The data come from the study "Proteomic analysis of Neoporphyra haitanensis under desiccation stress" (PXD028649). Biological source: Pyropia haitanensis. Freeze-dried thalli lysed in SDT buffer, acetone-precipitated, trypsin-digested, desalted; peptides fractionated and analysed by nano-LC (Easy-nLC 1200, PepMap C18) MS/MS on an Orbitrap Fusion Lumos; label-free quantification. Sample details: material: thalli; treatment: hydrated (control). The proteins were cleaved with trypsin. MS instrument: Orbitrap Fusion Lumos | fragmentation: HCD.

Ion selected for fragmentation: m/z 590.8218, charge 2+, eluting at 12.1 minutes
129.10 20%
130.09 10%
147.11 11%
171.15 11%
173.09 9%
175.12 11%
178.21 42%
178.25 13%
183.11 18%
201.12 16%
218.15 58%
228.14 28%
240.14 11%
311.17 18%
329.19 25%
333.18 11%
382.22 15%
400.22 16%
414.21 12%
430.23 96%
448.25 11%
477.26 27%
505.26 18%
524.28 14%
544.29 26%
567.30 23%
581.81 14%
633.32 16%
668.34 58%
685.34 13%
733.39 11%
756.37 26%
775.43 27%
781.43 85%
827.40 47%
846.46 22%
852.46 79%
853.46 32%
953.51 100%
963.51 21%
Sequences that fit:
1. AGVTALTHPDAK, probability 99%
Elemental formula: C51H85N15O17
Neutral mass: 1179.629 Da
Order not shown by the fragments: A1-V3
Matched peaks: [(129.10, "y1-H2O"), (130.09, "y1-NH3"), (147.11, "y1"), (173.09, "int TA"), (201.12, "y2-NH3"), (218.15, "y2"), (228.14, "b3"), (311.17, "b4-H2O"), (329.19, "b4"), (333.18, "y3"), (382.22, "b5-H2O"), (400.22, "b5"), (430.23, "y4"), (477.26, "y9^2"), (567.30, "y5"), (581.81, "parent-H2O^2"), (668.34, "y6"), (733.39, "b8-H2O"), (781.43, "y7"), (852.46, "y8"), (953.51, "y9"), (963.51, "b10")]